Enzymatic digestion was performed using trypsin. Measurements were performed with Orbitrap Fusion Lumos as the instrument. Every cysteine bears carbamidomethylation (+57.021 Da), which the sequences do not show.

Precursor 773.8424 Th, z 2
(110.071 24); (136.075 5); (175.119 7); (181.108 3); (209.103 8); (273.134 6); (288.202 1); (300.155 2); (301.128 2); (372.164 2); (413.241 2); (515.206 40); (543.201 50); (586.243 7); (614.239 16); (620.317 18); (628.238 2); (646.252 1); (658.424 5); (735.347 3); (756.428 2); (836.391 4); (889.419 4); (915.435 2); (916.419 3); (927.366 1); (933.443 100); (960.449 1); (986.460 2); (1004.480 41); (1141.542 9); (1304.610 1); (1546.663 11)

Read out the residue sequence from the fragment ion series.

The uncharged mass of the precursor at m/z 773.8424 (2+) is 1545.670 Da.

y series from the C-terminal end, starting value H2O + H+ (19.018):
y1 175.119: +156.101 = R
y2 288.202: +113.083 = L/I
y? 620.317: +332.115 = a stretch that the mass alone does not identify
y? 735.347: +115.030 = D
y? 836.391: +101.044 = T
y? 933.443: +97.052 = P
y? 1004.480: +71.037 = A
y? 1141.542: +137.062 = H
y? 1304.610: +163.068 = Y
MH+ minus the last y ion: 242.07 = a stretch that the mass alone does not identify

The b-ion series, read from the N-terminus, with a start of 1.007 (one proton):
b? 543.201: +542.194 = a stretch that the mass alone does not identify
b? 614.239: +71.038 = A
b? 927.366: +313.127 = a stretch that the mass alone does not identify

Putting the steps together: {242.07}YHAPTD{332.115}LR. This is not a full sequence. Read L as L or I.

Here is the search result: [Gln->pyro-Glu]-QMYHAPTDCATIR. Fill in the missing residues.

242.07: [Gln->pyro-Glu]-QM, 242.073 by calculation
332.115: C[Carbamidomethyl]AT, 332.115 by calculation
Total: 1545.670 Da calculated, 1545.670 Da from the precursor.

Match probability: 0.99
Identified fragments:
  110.071 immonium H
  136.075 immonium Y
  175.119 y(1)
  181.108 int(HA-28)
  209.103 int(HA)
  273.134 int(YH-28)
  288.202 y(2)
  301.128 int(YH)
  372.164 int(YHA)
  515.206 a(4)
  543.201 b(4)
  586.243 a(5)
  614.239 b(5)
  620.317 y(5)
  646.252 int(PTDCAT)
  735.347 y(6)
  836.391 y(7)
  915.435 y(8)-18
  916.419 y(8)-17
  927.366 b(8)
  933.443 y(8)
  1004.480 y(9)
  1141.542 y(10)
  1304.610 y(11)